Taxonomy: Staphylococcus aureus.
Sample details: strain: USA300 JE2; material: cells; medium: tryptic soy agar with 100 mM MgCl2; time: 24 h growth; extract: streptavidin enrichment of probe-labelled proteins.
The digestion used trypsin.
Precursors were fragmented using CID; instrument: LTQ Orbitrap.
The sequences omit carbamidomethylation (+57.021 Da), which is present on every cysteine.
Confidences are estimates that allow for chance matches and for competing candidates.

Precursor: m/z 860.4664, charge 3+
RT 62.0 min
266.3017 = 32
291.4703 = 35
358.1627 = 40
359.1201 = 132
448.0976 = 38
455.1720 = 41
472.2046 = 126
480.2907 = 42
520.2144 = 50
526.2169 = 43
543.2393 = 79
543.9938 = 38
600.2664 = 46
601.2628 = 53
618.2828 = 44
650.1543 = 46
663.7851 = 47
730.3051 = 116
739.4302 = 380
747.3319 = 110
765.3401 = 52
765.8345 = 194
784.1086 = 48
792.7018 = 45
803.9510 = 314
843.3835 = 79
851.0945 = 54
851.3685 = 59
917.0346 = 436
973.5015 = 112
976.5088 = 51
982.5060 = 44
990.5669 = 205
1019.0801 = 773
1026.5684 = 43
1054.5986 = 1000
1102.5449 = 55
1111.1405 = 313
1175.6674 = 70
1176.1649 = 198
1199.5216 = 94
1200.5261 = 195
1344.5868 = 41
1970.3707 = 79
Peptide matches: {"NDEIAGFILEPLIQGATGLFVHPK": "90%"}
Molecular formula: C120H187N29O34
Mass error: -0.8 ppm
Share of listed intensity explained: 76%
Backbone bonds with an ion: 10 of 23
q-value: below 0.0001
Neutral mass: 2578.377 Da
Order not shown by the fragments: N1-D2, P11-Q14, G15-F20, V21-K24
Fragment annotation: 480.2907 y4, 1026.5684 y10, 739.4302 y14^2, 803.9510 y15^2, 917.0346 y17^2, 990.5669 y18^2, 1019.0801 y19^2, 1054.5986 y20^2, 1111.1405 y21^2, 1175.6674 y22^2, 784.1086 y22^3, 359.1201 b3, 472.2046 b4, 543.2393 b5, 600.2664 b6, 747.3319 b7, 973.5015 b9, 1102.5449 b10, 455.1720 b4-NH3, 526.2169 b5-NH3, 730.3051 b7-NH3, 843.3835 b8-NH3, 358.1627 internal DEI